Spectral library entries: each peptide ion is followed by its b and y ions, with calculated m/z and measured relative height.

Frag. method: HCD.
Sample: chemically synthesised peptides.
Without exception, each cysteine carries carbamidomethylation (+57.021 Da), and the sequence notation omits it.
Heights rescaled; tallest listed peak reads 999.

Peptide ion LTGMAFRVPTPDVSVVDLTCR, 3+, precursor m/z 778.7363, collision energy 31
175.119	63	y1
215.139	14	b2
272.160	18	b3
335.150	10	y2
389.207	1	b7++
436.197	32	y3
474.238	11	b5
487.268	1	b9++
524.776	1	y9++
549.281	111	y4
582.290	4	y10++
621.307	16	b6
630.816	197	y11++
643.832	6	b12++
664.308	81	y5
681.340	57	y12++
729.867	70	y13++
763.377	119	y6
777.408	5	b7
779.401	999	y14++
857.451	2	y15++
862.445	77	y7
876.476	2	b8
949.477	232	y8
966.504	15	y17++
1048.546	72	y9
1074.576	1	b10
1111.059	1	y20++
1163.573	24	y10
1260.625	132	y11
1361.673	52	y12
1458.726	6	y13
1571.825	1	b15

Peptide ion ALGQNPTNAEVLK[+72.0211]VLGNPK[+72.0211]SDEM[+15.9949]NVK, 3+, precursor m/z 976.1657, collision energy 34
147.113	208	y1
185.128	158	b2
242.150	56	b3
246.181	52	y2
360.224	81	y3
370.208	94	b4
484.251	165	b5
507.260	111	y4
568.269	739	y9++
625.290	28	y10++
636.302	158	y5
682.352	38	b7
704.875	88	b13++
751.329	112	y6
796.395	81	b8
838.361	501	y7
867.432	168	b9
996.474	363	b10
1038.477	167	y8
1095.543	569	b11
1135.530	999	y9
1208.627	586	b12
1210.619	54	b22++
1249.573	207	y10
1306.594	511	y11
1408.743	123	b13
1419.678	195	y12
1507.812	53	b14
1518.747	77	y13

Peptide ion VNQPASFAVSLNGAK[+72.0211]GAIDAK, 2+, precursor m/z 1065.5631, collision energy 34
147.113	567	y1
214.119	741	b2
218.150	434	y2
333.177	459	y3
342.177	493	b3
574.320	738	y6
774.436	425	y7
902.494	392	y9
1016.537	495	y10
1129.621	235	y11
1216.653	999	y12
1315.722	536	y13
1386.759	407	y14
1788.949	312	y18

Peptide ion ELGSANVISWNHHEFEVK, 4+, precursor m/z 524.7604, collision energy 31
147.113	748	y1
243.134	116	b2
246.181	569	y2
300.155	65	b3
309.156	37	y7+++
326.171	136	y5++
375.224	104	y3
394.701	47	y6++
438.207	64	y10+++
458.225	156	b5
463.230	51	y7++
475.902	47	y11+++
508.925	12	y12+++
520.251	199	y8++
522.292	210	y4
525.583	25	b14+++
546.939	34	y13+++
572.267	150	b6
613.291	179	y9++
618.636	11	y16+++
651.335	52	y5
654.820	5	b12++
656.807	999	y10++
671.336	169	b7
713.349	615	y11++
723.350	8	b13++
762.883	213	y12++
788.394	212	y6
819.905	212	y13++
855.423	28	y14++
925.453	134	y7
927.450	42	y16++
1039.496	68	y8
1225.575	30	y9
1312.607	19	y10

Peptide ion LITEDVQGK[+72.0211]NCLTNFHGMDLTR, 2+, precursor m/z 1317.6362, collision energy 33
175.119	288	y1
227.175	279	b2
276.167	177	y2
328.223	186	b3
389.251	507	y3
504.278	234	y4
572.293	301	b5
692.340	999	y6
829.398	724	y7
976.467	428	y8
1090.510	372	y9
1191.557	623	y10
1304.642	328	y11

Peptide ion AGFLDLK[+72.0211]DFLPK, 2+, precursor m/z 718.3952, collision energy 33
129.066	24	b2
147.113	131	y1
244.166	999	y2
276.134	641	b3
357.250	196	y3
389.218	35	b4
466.776	41	y7++
504.245	105	b5
504.318	175	y4
580.832	17	y9++
617.329	25	b6
619.345	251	y5
817.445	17	b7
819.461	378	y6
932.545	314	y7
1047.572	796	y8
1079.541	17	b9
1160.656	288	y9
1307.725	10	y10
1364.746	10	y11

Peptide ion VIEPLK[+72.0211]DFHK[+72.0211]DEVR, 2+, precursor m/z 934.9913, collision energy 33
175.119	228	y1
213.160	481	b2
274.187	234	y2
342.202	110	b3
403.230	269	y3
439.255	39	b4
501.754	51	y7++
518.257	155	y4
552.339	11	b5
559.267	16	y8++
659.325	276	y9++
715.867	136	y10++
718.373	321	y5
764.394	999	y11++
828.915	93	y12++
855.432	334	y6
885.457	31	y13++
1002.500	453	y7
1117.527	622	y8
1317.643	359	y9
1430.727	129	y10
1527.780	672	y11
1656.823	100	y12

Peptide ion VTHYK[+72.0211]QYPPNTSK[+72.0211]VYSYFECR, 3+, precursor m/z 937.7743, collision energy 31
175.119	474	y1
201.123	133	b2
232.600	24	y3++
338.182	240	b3
496.745	71	b7++
501.246	121	b4
512.713	13	y7++
545.272	12	b8++
593.798	18	b9++
650.820	9	b10++
701.362	237	b5
705.822	31	y10++
744.859	27	b12++
829.420	384	b6
844.918	23	b13++
861.356	14	y6
894.452	278	b14++
992.484	999	b7
1089.536	100	b8
1156.039	40	y17++
1300.632	84	b10
1306.100	25	y19++
1625.726	22	y12